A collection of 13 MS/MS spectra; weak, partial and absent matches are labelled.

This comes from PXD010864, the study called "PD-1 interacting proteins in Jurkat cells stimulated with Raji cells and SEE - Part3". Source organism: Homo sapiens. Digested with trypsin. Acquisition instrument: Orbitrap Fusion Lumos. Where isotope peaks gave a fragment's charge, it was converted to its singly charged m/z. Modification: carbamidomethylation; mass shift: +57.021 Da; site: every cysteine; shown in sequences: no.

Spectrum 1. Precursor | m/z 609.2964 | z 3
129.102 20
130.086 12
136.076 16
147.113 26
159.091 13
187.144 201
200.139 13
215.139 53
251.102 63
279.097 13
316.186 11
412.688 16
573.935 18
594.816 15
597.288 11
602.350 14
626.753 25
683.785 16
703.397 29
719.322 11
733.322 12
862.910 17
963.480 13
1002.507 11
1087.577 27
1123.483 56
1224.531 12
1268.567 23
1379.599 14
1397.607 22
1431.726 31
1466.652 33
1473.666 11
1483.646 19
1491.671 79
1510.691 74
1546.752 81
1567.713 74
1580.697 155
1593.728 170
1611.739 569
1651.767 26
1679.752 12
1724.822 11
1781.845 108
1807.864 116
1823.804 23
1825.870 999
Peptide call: TITLEVEPSDTIENVK and a calcium ion in place of two protons (+37.947 Da), position not fixed by the fragments
Confidence: 90%
Other contenders: none close
Observed mass: 1824.867 Da
Fragment annotation: prec+ at 1825.87 | y14+ at 1611.74 | a2+ at 187.14 | y14-H2O+ at 1593.73 | b14+ at 1580.70 | y13+ at 1510.69 | b10+ at 1123.48 | b2+ at 215.14 | b13+ at 1466.65 | y6+ at 703.40 | y1+ at 147.11 | a15+ at 1651.77 | y11+ at 1268.57 | y12+ at 1397.61 | y1-H2O+ at 129.10 | y15++ at 862.91 | y5+ at 602.35 | y12-H2O+ at 1379.60 | b15+ at 1679.75 | y1-NH3+ at 130.09 | b11+ at 1224.53 | b3+ at 316.19 | y9+ at 1002.51 | y15+ at 1724.82

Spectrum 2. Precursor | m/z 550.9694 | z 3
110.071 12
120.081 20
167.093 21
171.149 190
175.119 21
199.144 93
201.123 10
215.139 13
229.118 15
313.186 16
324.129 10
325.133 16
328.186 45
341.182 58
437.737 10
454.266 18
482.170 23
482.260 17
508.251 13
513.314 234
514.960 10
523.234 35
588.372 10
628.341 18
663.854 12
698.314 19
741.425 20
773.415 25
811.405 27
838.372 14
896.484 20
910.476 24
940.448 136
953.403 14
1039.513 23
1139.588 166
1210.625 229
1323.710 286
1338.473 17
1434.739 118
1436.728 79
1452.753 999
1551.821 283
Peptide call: unidentified
Observed mass: 1649.886 Da

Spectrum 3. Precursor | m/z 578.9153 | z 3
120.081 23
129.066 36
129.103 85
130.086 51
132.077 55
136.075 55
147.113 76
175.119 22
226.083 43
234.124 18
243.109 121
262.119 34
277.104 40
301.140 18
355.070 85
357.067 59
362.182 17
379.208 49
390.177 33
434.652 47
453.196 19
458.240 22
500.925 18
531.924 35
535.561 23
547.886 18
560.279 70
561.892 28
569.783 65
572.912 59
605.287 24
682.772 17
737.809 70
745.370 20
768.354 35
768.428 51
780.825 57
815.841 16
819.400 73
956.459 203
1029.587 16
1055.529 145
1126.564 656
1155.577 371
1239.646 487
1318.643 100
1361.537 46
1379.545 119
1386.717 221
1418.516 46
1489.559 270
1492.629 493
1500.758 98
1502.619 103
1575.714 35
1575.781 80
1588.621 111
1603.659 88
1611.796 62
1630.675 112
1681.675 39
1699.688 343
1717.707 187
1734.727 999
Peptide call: NQLEESEFTCAAAVK and a calcium ion in place of two protons (+37.947 Da), position not fixed by the fragments
Confidence: 30%
Other contenders: something else - 70%
Observed mass: 1733.724 Da
Fragment annotation: prec+ at 1734.73 | y13+ at 1492.63 | b13+ at 1489.56 | b2+ at 243.11 | y12+ at 1379.55 | b14+ at 1588.62 | y14-NH3+ at 1603.66 | y1-H2O+ at 129.10 | y1+ at 147.11 | y13-H2O++ at 737.81 | prec-H2O+++ at 572.91 | y1-NH3+ at 130.09 | b12+ at 1418.52 | y12-H2O+ at 1361.54 | b2-NH3+ at 226.08 | imm(F) at 120.08

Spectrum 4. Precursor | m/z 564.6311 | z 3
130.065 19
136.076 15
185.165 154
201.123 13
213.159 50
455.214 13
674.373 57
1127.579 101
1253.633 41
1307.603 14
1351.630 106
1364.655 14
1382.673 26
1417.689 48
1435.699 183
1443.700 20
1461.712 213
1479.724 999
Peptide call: none found
Observed mass: 1690.871 Da

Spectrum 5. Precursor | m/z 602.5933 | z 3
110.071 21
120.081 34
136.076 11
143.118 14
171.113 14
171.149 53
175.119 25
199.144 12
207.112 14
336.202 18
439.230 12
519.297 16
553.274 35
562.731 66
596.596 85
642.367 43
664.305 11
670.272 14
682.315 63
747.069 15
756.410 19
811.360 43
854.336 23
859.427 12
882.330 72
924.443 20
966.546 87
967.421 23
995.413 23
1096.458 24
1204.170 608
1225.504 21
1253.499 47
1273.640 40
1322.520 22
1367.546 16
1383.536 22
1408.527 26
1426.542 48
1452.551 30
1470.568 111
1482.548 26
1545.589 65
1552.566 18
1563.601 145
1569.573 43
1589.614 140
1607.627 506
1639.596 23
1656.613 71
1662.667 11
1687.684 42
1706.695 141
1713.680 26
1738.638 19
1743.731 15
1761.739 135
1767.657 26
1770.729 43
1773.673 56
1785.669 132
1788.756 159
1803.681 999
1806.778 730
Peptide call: VVHSYEELEENYTR plus a calcium ion in place of two protons (+37.947 Da), site not determined
Confidence: 90%
Other contenders: none close
Observed mass: 1804.758 Da
Fragment annotation: y12+ at 1607.63 | y13+ at 1706.70 | y12-H2O+ at 1589.61 | y11+ at 1470.57 | b7+ at 882.33 | b9++ at 562.73 | y5+ at 682.32 | a2+ at 171.15 | b10+ at 1253.50 | y6+ at 811.36 | y4+ at 553.27 | y11-H2O+ at 1452.55 | y1+ at 175.12 | a7+ at 854.34 | b8+ at 995.41 | a8+ at 967.42 | y10+ at 1383.54 | a10+ at 1225.50 | imm(H) at 110.07 | y7+ at 924.44 | b3+ at 336.20 | b11+ at 1367.55 | b2+ at 199.14 | y3+ at 439.23 | imm(Y) at 136.08 | y5-H2O+ at 664.31

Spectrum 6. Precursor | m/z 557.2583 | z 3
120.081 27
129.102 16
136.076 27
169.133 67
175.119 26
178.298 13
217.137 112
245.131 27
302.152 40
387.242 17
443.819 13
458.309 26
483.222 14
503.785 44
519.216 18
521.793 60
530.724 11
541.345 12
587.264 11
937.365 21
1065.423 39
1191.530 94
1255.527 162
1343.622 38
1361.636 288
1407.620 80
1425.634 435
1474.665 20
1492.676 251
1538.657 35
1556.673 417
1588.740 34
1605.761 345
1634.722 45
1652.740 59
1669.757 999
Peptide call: IMGIPEEEQM[Oxidation]GLLR with a calcium ion in place of two protons (+37.947 Da) (unlocalised)
Confidence: 90%
Other contenders: none close
Observed mass: 1668.753 Da
Fragment annotation: prec+ at 1669.76 | y12+ at 1425.63 | y13+ at 1556.67 | y12-CH4SO+ at 1361.64 | y13-CH4SO+ at 1492.68 | y10+ at 1255.53 | a2+ at 217.14 | y10-CH4SO+ at 1191.53 | y12-H2O+ at 1407.62 | b3+ at 302.15 | b9+ at 1065.42 | y13-H2O+ at 1538.66 | b2+ at 245.13 | y1+ at 175.12 | y4+ at 458.31 | b8+ at 937.37 | y5-CH4SO+ at 541.35

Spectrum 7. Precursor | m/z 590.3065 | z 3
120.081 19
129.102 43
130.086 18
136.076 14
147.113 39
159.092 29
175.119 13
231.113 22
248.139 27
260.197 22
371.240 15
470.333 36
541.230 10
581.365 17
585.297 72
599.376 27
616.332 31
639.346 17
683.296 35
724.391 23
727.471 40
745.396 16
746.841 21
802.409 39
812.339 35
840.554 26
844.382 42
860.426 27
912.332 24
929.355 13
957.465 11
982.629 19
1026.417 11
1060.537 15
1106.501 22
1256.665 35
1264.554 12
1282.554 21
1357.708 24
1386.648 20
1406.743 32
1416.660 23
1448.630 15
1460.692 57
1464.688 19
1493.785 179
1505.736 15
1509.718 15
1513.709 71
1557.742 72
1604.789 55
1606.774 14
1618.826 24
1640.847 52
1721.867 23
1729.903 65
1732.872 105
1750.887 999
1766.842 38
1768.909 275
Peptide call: QFSSADEAALKEPIIK with a sodium ion in place of a proton (+21.982 Da) (unlocalised)
Confidence: 90%
Other contenders: none close
Observed mass: 1767.898 Da
Fragment annotation: prec+ at 1768.91 | y14+ at 1493.79 | b15-H2O+ at 1604.79 | y15+ at 1640.85 | y1-H2O+ at 129.10 | y6+ at 727.47 | y1+ at 147.11 | y4+ at 470.33 | y13+ at 1406.74 | y11-NH3++ at 616.33 | y5+ at 599.38 | a2+ at 248.14 | y7+ at 840.55 | b9-NH3+ at 912.33 | y2+ at 260.20 | b12-NH3+ at 1282.55 | imm(F) at 120.08 | y9+ at 982.63 | y1-NH3+ at 130.09 | y5-H2O+ at 581.37 | b14+ at 1509.72 | b9+ at 929.36

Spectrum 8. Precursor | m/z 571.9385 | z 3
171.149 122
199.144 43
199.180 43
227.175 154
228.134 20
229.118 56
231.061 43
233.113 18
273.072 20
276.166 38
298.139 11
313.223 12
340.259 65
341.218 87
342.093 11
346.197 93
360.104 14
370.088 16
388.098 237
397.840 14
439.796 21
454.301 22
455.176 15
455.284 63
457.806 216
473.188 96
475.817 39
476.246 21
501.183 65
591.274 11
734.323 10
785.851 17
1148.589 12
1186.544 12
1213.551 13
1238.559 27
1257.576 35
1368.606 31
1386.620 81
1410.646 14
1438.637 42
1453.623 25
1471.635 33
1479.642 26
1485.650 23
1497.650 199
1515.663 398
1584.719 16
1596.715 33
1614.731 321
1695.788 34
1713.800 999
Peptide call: VVEEAPSIFLDAETR and a calcium ion in place of two protons (+37.947 Da), position not fixed by the fragments
Confidence: 90%
Other contenders: none close
Observed mass: 1712.794 Da
Fragment annotation: prec+ at 1713.80 | y13+ at 1515.66 | y14+ at 1614.73 | y13-H2O+ at 1497.65 | a2+ at 171.15 | y12+ at 1386.62 | b2+ at 199.14 | b13+ at 1438.64 | y2+ at 276.17 | y14-H2O+ at 1596.72 | y12-H2O+ at 1368.61 | b11+ at 1238.56 | y4+ at 476.25 | a13+ at 1410.65 | y10+ at 1148.59 | y5+ at 591.27

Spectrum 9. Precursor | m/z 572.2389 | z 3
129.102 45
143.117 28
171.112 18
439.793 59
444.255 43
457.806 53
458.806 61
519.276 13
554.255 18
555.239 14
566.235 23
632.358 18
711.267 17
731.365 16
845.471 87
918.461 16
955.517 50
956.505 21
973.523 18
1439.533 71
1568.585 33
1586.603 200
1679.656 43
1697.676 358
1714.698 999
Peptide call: KFEEEGNPYYSSAR with a calcium ion in place of two protons (+37.947 Da); the site is not settled
Confidence: 40%
Other contenders: something else - 60%
Observed mass: 1713.695 Da
Fragment annotation: prec+ at 1714.70 | y13+ at 1586.60 | y12+ at 1439.53 | y13-H2O+ at 1568.59 | prec-H2O+++ at 566.24 | y12-H2O++ at 711.27

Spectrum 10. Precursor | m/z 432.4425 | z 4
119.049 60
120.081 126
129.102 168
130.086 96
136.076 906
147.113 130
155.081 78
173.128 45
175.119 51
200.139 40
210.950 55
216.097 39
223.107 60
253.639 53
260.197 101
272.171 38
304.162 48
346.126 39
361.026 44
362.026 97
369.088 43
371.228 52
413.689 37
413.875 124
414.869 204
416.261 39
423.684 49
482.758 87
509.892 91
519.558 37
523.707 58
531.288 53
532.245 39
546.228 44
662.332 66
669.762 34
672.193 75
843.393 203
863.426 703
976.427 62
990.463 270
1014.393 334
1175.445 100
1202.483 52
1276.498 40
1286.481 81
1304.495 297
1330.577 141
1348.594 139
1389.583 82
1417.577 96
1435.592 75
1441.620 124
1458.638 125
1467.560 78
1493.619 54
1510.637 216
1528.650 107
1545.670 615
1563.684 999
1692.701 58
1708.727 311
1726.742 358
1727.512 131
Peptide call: YSQKEDKYEEEIK with a calcium ion in place of two protons (+37.947 Da); the site is not settled
Confidence: 90%
Other contenders: none close
Observed mass: 1725.741 Da
Fragment annotation: y12+ at 1563.68 | imm(Y) at 136.08 | y12-H2O+ at 1545.67 | prec+ at 1726.74 | y1-H2O+ at 129.10 | y10-H2O+ at 1330.58 | y10+ at 1348.59 | y1+ at 147.11 | y11-H2O+ at 1458.64 | y2+ at 260.20 | y1-NH3+ at 130.09 | b11+ at 1467.56 | y7+ at 976.43 | a2+ at 223.11 | y9-H2O+ at 1202.48 | y3-H2O+ at 371.23 | y8++ at 546.23 | b10++ at 669.76

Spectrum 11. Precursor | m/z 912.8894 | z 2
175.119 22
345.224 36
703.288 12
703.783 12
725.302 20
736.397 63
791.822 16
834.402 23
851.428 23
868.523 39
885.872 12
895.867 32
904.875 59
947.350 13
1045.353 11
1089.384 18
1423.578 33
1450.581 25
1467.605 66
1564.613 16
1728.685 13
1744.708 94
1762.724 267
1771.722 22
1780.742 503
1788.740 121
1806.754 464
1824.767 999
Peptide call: NKDQGTYEDYVEGLR + a calcium ion in place of two protons (+37.947 Da) (site open)
Confidence: 40%
Other contenders: something else - 60%
Observed mass: 1823.764 Da
Fragment annotation: prec+ at 1824.77 | y12+ at 1467.61 | y6+ at 736.40 | y3+ at 345.22 | y12-NH3+ at 1450.58 | y7-NH3+ at 834.40 | y7+ at 851.43 | y1+ at 175.12 | y12-H2O++ at 725.30 | b9+ at 1089.38 | y13-H2O+ at 1564.61 | y13++ at 791.82

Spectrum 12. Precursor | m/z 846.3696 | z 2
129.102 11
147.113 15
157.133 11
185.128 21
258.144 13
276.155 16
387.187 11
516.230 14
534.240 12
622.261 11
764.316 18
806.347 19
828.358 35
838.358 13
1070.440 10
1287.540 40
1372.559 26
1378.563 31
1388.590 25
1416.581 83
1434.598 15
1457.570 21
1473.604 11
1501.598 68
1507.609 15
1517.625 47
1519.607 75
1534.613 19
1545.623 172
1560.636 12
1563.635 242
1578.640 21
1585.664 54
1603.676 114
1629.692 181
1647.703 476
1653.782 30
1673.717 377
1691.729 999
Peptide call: IAEFTTNLTEEEEK + a calcium ion in place of two protons (+37.947 Da) (site open)
Confidence: 40%
Other contenders: something else - 60%
Observed mass: 1690.725 Da
Fragment annotation: prec+ at 1691.73 | b13+ at 1545.62 | b12+ at 1416.58 | a13+ at 1517.63 | b11+ at 1287.54 | y11+ at 1378.56 | a12+ at 1388.59 | b2+ at 185.13 | y13+ at 1578.64 | y2+ at 276.16 | y1+ at 147.11 | y12+ at 1507.61 | y4-H2O+ at 516.23 | y2-H2O+ at 258.14 | y4+ at 534.24 | y13-H2O+ at 1560.64 | y3-H2O+ at 387.19 | y1-H2O+ at 129.10 | a2+ at 157.13

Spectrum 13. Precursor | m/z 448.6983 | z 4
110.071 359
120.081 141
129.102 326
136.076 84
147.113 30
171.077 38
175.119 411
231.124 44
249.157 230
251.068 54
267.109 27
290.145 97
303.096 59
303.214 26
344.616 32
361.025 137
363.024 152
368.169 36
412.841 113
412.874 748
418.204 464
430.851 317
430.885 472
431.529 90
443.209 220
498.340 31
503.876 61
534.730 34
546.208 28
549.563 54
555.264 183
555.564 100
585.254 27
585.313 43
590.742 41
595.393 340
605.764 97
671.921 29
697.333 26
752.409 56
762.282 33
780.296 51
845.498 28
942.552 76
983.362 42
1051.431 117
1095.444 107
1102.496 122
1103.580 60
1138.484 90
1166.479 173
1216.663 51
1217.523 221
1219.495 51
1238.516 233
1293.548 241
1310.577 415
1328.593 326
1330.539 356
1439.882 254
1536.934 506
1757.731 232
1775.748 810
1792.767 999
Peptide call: KHEAFESDLAAHQDR, carrying a calcium ion in place of two protons (+37.947 Da) at an undetermined site
Confidence: 90%
Other contenders: none close
Observed mass: 1790.764 Da
Fragment annotation: y3+ at 418.20 | y1+ at 175.12 | imm(H) at 110.07 | y4+ at 555.26 | b10+ at 1166.48 | imm(F) at 120.08 | b9+ at 1095.44 | y2+ at 290.15 | a10+ at 1138.48 | b11-H2O+ at 1219.50 | b6+ at 780.30 | b6-H2O+ at 762.28 | y6+ at 697.33